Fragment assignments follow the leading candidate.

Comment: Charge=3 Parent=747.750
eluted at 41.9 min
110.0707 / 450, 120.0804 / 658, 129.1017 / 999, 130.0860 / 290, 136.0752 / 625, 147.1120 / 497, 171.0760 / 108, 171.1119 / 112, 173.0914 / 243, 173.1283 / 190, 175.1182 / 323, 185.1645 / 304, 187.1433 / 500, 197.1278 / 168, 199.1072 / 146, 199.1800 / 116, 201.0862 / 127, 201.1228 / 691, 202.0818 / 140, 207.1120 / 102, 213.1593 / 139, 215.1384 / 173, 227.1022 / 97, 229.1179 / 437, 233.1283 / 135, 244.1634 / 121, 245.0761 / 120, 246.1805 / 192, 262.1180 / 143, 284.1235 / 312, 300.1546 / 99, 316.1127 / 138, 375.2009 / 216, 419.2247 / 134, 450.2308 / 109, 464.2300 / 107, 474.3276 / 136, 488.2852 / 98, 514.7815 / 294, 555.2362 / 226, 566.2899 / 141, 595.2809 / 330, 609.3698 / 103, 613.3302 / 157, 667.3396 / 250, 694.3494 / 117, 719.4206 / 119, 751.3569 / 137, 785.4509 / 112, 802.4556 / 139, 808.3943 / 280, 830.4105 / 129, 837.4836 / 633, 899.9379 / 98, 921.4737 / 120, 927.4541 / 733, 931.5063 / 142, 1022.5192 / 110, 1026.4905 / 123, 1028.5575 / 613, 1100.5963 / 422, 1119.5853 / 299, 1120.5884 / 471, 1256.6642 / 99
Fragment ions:
147.1120 y(1)
474.3276 y(4)
802.4556 y(7)
931.5063 y(8)
1028.5575 y(9)
514.7815 y(9)++
1256.6642 y(11)
785.4509 b(7)
1100.5963 b(10)
129.1017 y(1)-H2O
130.0860 y(1)-NH3
Rank 1: KTILSNQTVDIPENVDITLK (prob. 0.90)
Modifications: none; Matched intensity: 23%; Bond coverage: 8 of 19; Protein's organism: Homo sapiens; Observed mass: 2240.228 Da; Residues whose order the peaks leave open: K1-Q7, T8-V9, N14-D16, I17-L19
Apparently also in the isolation window: ERPIILDPADPTLNVAEGYR, charge 3, m/z 747.06; its peaks: y(1) 175.1182, y(5) 595.2809, b(5) 609.3698, y(6) 694.3494, y(7) 808.3943, b(7) 837.4836, y(8) 921.4737, y(9) 1022.5192, b(10) 1120.5884

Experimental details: Sample organism: Homo sapiens. The digestion used trypsin. Spectra from Orbitrap Exploris 480, fragmentation method HCD.